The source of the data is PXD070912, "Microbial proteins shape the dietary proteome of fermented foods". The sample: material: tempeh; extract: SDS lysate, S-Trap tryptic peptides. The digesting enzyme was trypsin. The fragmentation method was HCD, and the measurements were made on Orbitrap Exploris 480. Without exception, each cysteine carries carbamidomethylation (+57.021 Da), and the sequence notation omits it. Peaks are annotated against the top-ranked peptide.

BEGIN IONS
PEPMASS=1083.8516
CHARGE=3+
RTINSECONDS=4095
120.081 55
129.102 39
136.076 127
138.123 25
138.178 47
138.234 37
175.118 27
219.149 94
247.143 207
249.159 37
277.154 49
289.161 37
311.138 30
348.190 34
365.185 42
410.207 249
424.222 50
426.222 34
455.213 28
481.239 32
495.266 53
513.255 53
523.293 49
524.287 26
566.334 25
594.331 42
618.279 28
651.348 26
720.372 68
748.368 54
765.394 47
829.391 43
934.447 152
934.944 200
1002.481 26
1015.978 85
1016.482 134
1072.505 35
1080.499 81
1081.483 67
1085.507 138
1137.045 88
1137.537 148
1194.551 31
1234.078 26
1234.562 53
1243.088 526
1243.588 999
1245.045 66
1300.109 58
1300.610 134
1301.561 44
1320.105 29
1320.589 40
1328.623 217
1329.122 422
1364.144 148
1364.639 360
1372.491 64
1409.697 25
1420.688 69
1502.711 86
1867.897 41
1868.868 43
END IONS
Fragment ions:
120.081,Imm-F
136.076,Imm-Y
175.118,y1
219.149,a2
247.143,b2
249.159,int YL-CO
277.154,int YL
289.161,y3
311.138,int FY
348.190,int YLA
410.207,b3
424.222,int FYL
426.222,y4
455.213,int PDIE
513.255,y5
523.293,b4
566.334,a5
594.331,b5
618.279,int PDIEY
651.348,b6
748.368,b7-NH3
765.394,b7
934.447,y16++
934.944,y16++ isotope
1015.978,y17++
1016.482,y17++ isotope
1080.499,y18++
1137.045,y19++
1137.537,y19++ isotope
1194.551,y20++
1234.078,y21-H2O++
1234.562,y21-NH3++
1243.088,y21++
1243.588,y21++ isotope
1300.109,y22++
1300.610,y22++ isotope
1320.105,y23-NH3++
1328.623,y23++
1329.122,y23++ isotope
1364.144,y24++
1364.639,b12-H2O
1409.697,y12
1420.688,y25++
1867.897,y16
Sequence: VFYLAGNPDIEYPETMQQQQQQKSHGGR, 99%
Precursor mass error: +0.6 ppm
Intensity explained: 84%
Precursor neutral mass: 3248.533 Da
Residues whose order the peaks leave open: V1-F2, P13-M16, Q17-K23